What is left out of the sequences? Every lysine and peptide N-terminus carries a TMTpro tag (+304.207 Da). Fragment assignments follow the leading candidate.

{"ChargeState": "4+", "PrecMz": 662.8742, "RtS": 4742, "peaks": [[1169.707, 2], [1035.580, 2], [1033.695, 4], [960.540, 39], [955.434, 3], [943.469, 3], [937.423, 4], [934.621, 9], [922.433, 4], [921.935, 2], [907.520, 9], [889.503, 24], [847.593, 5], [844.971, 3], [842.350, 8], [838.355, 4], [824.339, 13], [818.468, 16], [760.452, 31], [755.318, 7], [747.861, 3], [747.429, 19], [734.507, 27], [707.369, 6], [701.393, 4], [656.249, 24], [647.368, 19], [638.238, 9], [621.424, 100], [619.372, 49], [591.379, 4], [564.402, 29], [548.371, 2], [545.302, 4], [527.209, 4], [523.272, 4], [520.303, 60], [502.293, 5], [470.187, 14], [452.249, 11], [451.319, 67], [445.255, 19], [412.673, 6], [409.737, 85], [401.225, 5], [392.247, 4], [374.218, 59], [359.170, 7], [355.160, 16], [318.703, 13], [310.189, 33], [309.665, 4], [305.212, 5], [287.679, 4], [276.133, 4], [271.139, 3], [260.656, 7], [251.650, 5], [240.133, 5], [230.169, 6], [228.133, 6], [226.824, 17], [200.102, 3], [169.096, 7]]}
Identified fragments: y1+ (451.319); y2+ (564.402); y3+ (621.424); y4+ (734.507); y5+ (847.593); y6+ (934.621); y7+ (1033.695); y14++ (844.971); b1+ (392.247); b2+ (520.303); b3+ (619.372); b4+ (747.429); b5+ (818.468); b6+ (889.503); b7+ (960.540); b2-H2O+ (502.293); a3+ (591.379); internal AP (169.096); internal QA (200.102); internal QV (228.133); internal AAP (240.133); internal QAA (271.139); internal PAAD (355.160); internal PAADD (470.187); internal PAADDG (527.209); cleaved tag (305.212)
Sequence: SQVQAAAPAADDGEVSLLGLK
ID confidence: 0.99
PTMs: only the fixed ones
Share of listed intensity explained: 54%
Bonds covered: 14 of 20
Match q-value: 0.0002
Protein: DNA-binding response regulator PhoB (phoB, Q6MP48)
Residues: 115-135
Species: Bdellovibrio bacteriovorus
Measured neutral mass: 2647.468 Da
Residues whose order the peaks leave open: P8-E14

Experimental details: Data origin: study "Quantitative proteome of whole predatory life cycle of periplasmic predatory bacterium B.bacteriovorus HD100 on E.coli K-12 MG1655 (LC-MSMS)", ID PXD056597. Species: Bdellovibrio bacteriovorus HD100. Recorded for this sample: strain: HD100 and K-12 MG1655; material: cell pellet; genotype: wild type; medium: Ca/HEPES buffer. Proteolysis: trypsin. Instrument for these spectra: Orbitrap Fusion Lumos.